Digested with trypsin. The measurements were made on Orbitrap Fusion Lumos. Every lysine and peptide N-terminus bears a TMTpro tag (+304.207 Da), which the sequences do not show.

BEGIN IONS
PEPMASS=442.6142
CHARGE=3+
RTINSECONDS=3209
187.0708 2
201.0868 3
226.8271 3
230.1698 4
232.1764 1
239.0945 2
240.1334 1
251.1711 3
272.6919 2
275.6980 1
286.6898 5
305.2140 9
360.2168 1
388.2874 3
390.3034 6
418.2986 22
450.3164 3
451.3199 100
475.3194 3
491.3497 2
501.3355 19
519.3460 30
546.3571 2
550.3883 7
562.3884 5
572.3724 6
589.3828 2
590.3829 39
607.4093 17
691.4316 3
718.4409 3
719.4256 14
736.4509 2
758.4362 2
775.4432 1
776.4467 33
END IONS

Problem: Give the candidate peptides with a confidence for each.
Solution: {"LTAEGVK": "99%"}

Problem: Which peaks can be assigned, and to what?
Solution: internal-EG 187.0708, internal-AE 201.0868, y2^2 275.6980, cleaved tag 305.2140, y4-17^2 360.2168, a1 390.3034, b1 418.2986, y1 451.3199, a2 491.3497, b2-18 501.3355, b2 519.3460, y2 550.3883, a3 562.3884, b3-18 572.3724, b3 590.3829, y3 607.4093, a4 691.4316, y4-18 718.4409, b4 719.4256, y4 736.4509, b5-18 758.4362, b5 776.4467

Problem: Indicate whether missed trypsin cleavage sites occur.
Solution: Zero missed sites.

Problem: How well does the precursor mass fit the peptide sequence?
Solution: The calculated m/z equals 442.6143; accordingly, the error equals -0.3 ppm.

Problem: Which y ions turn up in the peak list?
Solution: y1, y2, y3 and y4.